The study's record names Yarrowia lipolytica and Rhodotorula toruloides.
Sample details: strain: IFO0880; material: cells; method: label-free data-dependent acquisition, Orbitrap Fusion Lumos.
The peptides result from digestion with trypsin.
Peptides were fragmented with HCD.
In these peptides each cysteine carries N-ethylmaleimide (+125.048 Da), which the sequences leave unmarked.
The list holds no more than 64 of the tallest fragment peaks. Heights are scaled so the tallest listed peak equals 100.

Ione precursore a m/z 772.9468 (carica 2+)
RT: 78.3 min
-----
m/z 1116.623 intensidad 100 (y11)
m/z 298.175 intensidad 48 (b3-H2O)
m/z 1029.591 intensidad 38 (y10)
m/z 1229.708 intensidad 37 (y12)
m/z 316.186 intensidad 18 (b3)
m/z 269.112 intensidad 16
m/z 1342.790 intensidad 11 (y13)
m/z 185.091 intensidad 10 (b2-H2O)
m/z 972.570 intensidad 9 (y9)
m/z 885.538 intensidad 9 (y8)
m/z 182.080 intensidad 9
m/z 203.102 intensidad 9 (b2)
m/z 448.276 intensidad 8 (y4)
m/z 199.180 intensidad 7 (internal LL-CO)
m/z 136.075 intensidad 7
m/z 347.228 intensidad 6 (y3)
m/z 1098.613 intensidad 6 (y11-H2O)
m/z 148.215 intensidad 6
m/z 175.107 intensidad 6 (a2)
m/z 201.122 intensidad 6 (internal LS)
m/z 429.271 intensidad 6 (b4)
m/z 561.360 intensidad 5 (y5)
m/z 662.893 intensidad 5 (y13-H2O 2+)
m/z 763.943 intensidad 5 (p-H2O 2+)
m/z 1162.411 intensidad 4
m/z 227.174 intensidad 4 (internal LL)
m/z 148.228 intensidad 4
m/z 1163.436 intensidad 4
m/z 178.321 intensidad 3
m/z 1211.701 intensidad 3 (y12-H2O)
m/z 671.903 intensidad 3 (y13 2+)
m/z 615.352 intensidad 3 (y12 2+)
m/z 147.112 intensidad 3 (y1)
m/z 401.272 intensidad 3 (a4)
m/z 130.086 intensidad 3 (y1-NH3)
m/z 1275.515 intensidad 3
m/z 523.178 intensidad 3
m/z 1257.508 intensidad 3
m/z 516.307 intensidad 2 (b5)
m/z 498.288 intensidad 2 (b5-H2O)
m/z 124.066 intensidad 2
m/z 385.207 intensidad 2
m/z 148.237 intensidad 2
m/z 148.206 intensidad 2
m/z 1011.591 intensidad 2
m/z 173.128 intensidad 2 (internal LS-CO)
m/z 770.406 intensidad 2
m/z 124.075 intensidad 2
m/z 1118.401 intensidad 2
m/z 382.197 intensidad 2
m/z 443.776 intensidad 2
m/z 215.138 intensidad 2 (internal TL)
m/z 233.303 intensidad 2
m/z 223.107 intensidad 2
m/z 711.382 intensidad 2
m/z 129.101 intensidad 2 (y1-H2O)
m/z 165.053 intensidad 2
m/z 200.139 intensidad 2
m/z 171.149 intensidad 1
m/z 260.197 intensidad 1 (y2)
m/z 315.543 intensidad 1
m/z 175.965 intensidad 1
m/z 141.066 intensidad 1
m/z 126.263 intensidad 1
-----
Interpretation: TTLLSGSNPLLTSLK
How sure: 0.99
Modifications: none
Molecular formula: C68H121N17O23
Theoretical neutral mass: 1543.8821 Da
Error: -2.0 ppm
Explained intensity: 80%
Bonds covered: 11 of 14
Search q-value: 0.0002
Specificity: one end was not made by the enzyme
Stretches of unproven order: N8-L10